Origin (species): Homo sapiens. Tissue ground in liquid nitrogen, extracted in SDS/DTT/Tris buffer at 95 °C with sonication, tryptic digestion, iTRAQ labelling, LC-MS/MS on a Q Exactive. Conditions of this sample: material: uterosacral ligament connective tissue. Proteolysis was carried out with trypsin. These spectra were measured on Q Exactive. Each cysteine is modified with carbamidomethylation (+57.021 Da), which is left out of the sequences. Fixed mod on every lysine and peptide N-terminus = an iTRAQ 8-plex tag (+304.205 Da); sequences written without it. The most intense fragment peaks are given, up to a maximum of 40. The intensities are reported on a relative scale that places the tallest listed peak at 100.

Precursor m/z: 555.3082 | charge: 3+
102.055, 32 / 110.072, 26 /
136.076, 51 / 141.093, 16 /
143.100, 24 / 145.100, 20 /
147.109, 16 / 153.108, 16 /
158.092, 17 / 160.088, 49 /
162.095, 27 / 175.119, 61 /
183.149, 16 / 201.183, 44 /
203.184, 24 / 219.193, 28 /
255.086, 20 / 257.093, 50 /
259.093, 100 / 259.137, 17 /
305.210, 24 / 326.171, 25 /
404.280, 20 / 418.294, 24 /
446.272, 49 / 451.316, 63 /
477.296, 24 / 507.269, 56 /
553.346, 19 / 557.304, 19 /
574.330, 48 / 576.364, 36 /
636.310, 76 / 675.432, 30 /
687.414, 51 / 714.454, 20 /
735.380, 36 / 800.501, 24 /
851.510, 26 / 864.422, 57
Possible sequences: {"SDEVEIIQGLTR": "near certain, 99%"}
PTMs: only the fixed ones; Molecular formula: C64[13C]7H122N19[15N]O25; Calculated monoisotopic mass: 1662.9095 Da; Error: -4.1 ppm; Explained intensity: 41%; Backbone bonds with an ion: 8 of 11; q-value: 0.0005; From protein: Collagen alpha-1(VI) chain (COL6A1, P12109); Taxon: Homo sapiens; Neutral mass: 1662.903 Da; Order not shown by the fragments: S1-D2, G9-T11
Marked peaks:
102.055, 32 = E immonium / 110.072, 26 = unknown /
136.076, 51 = unknown / 141.093, 16 = unknown /
143.100, 24 = unknown / 145.100, 20 = unknown /
147.109, 16 = unknown / 153.108, 16 = unknown /
158.092, 17 = y1-NH3 / 160.088, 49 = unknown /
162.095, 27 = unknown / 175.119, 61 = y1 /
183.149, 16 = unknown / 201.183, 44 = unknown /
203.184, 24 = unknown / 219.193, 28 = unknown /
255.086, 20 = unknown / 257.093, 50 = unknown /
259.093, 100 = unknown / 259.137, 17 = y2-NH3 /
305.210, 24 = tag ion / 326.171, 25 = unknown /
404.280, 20 = unknown / 418.294, 24 = unknown /
446.272, 49 = y4 / 451.316, 63 = unknown /
477.296, 24 = unknown / 507.269, 56 = b2 /
553.346, 19 = unknown / 557.304, 19 = y5-NH3 /
574.330, 48 = y5 / 576.364, 36 = unknown /
636.310, 76 = b3 / 675.432, 30 = unknown /
687.414, 51 = y6 / 714.454, 20 = unknown /
735.380, 36 = b4 / 800.501, 24 = y7 /
851.510, 26 = unknown / 864.422, 57 = b5